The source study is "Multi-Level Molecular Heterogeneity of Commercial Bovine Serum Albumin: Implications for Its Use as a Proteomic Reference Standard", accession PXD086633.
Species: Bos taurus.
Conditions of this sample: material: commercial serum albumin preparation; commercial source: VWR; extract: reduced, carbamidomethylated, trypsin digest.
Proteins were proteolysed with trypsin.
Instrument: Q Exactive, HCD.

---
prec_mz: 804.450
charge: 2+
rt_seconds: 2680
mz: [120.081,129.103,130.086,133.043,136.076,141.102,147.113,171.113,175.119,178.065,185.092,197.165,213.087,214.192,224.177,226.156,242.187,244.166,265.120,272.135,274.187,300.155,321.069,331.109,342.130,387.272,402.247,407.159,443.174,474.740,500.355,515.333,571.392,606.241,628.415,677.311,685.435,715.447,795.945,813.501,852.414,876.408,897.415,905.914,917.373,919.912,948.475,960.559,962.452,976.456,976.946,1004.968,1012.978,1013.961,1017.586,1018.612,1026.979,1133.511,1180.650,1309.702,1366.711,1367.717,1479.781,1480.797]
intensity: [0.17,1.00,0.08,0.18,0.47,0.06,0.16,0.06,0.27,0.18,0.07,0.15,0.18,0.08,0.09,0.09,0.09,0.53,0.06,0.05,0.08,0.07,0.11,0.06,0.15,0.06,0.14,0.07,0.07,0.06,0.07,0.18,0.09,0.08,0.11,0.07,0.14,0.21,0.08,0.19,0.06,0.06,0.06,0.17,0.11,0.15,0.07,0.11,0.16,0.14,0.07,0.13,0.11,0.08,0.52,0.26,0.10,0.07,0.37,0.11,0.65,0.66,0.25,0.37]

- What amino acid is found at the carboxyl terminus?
  Arginine [R].

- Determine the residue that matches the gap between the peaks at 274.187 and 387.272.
  Observed 113.085, residue mass 113.084, matched to leucine or isoleucine (L/I).

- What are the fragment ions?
  1367.717 = y12 iso1; 1366.711 = y12; 1017.586 = y9; 136.076 = Y immonium; 1480.797 = y13 iso1; 1180.650 = y10; 175.119 = y1; 1479.781 = y13; 813.501 = y7; 120.081 = F immonium; 685.435 = y6; 1309.702 = y11; 960.559 = y8; 224.177 = b2-18; 242.187 = b2; 571.392 = y5; 274.187 = y2; 214.192 = a2; 795.945 = precursor-17(2+); 500.355 = y4; 300.155 = internal LGE; 407.159 = internal GEYG; 387.272 = y3

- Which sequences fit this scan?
  1. KLGEYGFQNALIVR (0.99)

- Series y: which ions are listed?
  y1, y2, y3, y4, y5, y6, y7, y8, y9, y10, y11, y12 and y13.

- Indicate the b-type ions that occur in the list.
  b2.

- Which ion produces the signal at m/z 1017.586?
  At m/z 1017.586: y9, corresponding to the last 9 residues (GFQNALIVR), charge 1+.